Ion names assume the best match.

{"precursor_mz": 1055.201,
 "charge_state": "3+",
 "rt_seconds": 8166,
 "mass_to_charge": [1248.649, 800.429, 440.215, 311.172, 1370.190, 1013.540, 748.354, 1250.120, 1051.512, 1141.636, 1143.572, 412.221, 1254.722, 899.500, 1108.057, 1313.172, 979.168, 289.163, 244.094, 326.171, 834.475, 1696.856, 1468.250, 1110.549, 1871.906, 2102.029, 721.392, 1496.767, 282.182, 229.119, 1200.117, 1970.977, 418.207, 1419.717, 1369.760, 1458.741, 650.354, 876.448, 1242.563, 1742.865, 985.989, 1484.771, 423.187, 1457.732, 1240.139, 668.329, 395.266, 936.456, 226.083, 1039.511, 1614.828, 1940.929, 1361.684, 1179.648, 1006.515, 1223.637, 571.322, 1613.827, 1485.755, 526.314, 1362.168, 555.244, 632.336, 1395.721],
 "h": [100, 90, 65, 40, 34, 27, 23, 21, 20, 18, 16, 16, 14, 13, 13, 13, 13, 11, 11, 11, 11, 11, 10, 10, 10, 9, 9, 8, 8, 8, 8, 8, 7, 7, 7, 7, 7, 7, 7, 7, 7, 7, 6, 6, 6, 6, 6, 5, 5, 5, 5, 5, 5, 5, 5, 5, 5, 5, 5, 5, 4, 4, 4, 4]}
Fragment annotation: y23^2 at 1248.649, y8 at 800.429, PVNE internal at 440.215, PVN internal at 311.172, y25^2 at 1370.190, y10 at 1013.540, b7-17 at 748.354, y19^2 at 1051.512, y11 at 1141.636, y21^2 at 1143.572, y12 at 1254.722, y9 at 899.500, y20^2 at 1108.057, y24^2 at 1313.172, y27^3 at 979.168, y3 at 289.163, NE internal at 244.094, b3 at 326.171, y27^2 at 1468.250, y17 at 1871.906, y19 at 2102.029, PIA internal at 282.182, b2 at 229.119, y22^2 at 1200.117, y18 at 1970.977, y4 at 418.207, y26^2 at 1419.717, y13 at 1369.760, PVNEPI internal at 650.354, y16 at 1742.865, y18^2 at 985.989, y14 at 1484.771, b27-18^2 at 1457.732, y23-17^2 at 1240.139, b6 at 668.329, PIAI internal at 395.266, y17^2 at 936.456, NE-18 internal at 226.083, y15+i at 1614.828, y25-17^2 at 1361.684, y11^2 at 571.322, y15 at 1613.827, y6 at 632.336
Best hit: DIPVNEPIAIMVEEEDDIKNVPATIEGGR (confidence 99%)
Modifications: none
Molecular formula: C136H223N35O49S
Bonds covered: 23 of 28
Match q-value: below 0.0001
Order taken from the database: D1-I2, P22-A23, T24-I25, G27-R29

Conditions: The sample originates from Arabidopsis thaliana. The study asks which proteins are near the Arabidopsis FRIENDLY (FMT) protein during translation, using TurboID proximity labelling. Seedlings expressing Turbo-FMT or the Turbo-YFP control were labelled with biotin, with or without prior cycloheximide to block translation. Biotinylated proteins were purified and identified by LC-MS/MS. Sample details: material: seedlings; time: 8 days growth, 6 h biotin labelling; medium: liquid medium; extract: streptavidin-purified biotinylated proteins, on-bead trypsin digest. For digestion, trypsin was used. The measurements were made on Q Exactive Plus.